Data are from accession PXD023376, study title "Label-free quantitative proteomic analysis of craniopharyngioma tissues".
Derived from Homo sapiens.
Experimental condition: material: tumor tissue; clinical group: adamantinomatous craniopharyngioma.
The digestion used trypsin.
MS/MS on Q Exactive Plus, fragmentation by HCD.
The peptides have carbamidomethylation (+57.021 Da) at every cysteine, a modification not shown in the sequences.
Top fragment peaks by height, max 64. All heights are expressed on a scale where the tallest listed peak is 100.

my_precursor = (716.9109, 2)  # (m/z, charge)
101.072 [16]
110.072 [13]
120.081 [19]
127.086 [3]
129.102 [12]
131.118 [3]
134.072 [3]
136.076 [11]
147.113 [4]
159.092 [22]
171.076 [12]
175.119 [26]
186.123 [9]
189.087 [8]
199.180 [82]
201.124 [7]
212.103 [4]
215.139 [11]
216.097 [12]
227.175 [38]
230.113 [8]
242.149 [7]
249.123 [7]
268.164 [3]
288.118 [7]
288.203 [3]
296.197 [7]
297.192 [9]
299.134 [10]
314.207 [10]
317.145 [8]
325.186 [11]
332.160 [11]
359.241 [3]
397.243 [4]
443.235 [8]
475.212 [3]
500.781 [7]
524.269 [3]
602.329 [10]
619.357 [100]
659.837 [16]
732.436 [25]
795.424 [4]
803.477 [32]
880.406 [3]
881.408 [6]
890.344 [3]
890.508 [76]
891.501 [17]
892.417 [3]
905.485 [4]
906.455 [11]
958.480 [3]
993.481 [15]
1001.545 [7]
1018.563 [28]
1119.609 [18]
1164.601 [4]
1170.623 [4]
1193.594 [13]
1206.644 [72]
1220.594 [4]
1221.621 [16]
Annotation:
175.119: y1
288.203: y2
359.241: y3
619.357: y5
732.436: y6
803.477: y7
890.508: y8
1018.563: y9
1119.609: y10
1206.644: y11
227.175: b2
314.207: b3
602.329: y5-NH3
1001.545: y9-NH3
500.781: y9-H2O^2
296.197: b3-H2O
397.243: b4-H2O
199.180: a2
171.076: int. ST-H2O
189.087: int. ST
201.124: int. IS
212.103: int. TQ-H2O
216.097: int. QS
230.113: int. TQ
299.134: int. STQ-H2O
317.145: int. STQ
332.160: int. PYA
101.072: Q immonium
136.076: Y immonium
Match: LISTQSAIPYALR (0.99)
Modifications: none | Monoisotopic mass: 1431.8086 Da | Mass error: -0.9 ppm | Explained intensity: 70% | Cleavages seen: 10 of 12 | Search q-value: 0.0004 | Organism: Homo sapiens | Cleavage: one end was not made by the enzyme | Order not fixed by the main ion series: P9-Y10